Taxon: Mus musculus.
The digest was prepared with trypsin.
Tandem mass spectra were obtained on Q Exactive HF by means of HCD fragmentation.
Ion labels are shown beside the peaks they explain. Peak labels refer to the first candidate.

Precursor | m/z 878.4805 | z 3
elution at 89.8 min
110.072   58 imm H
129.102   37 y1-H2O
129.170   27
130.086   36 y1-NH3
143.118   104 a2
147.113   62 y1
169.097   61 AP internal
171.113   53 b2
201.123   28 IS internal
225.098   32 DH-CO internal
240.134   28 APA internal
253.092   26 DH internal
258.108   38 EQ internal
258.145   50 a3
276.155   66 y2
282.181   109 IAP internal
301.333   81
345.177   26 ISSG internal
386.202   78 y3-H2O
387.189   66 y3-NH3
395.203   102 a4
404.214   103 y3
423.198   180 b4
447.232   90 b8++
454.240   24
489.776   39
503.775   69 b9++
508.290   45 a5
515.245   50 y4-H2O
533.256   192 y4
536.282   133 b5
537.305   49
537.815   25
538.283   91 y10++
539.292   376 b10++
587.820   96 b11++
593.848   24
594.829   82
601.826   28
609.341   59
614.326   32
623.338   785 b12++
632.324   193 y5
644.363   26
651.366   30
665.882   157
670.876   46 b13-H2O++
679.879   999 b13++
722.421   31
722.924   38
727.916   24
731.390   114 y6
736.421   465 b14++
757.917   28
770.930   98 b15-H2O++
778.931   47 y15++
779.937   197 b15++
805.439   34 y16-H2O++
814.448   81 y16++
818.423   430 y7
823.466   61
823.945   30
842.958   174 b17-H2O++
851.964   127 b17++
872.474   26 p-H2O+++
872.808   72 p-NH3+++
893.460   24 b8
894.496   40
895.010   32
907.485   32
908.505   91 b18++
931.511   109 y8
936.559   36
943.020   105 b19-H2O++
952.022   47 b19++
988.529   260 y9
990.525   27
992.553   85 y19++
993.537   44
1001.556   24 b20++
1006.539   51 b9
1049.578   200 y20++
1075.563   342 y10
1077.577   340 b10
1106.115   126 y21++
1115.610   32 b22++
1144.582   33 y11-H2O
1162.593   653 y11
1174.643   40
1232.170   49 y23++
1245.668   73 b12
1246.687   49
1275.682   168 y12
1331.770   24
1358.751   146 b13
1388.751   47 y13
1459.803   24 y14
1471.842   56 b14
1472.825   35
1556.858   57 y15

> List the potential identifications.
AVDHINSRIAPALISSGISVVEQEK (prob. 99%)

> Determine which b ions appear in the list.
b2, b4, b5, b8, b9, b10, b11, b12, b13, b14, b15, b17, b18, b19, b20 and b22.

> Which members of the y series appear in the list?
y1, y2, y3, y4, y5, y6, y7, y8, y9, y10, y11, y12, y13, y14, y15, y16, y19, y20, y21 and y23.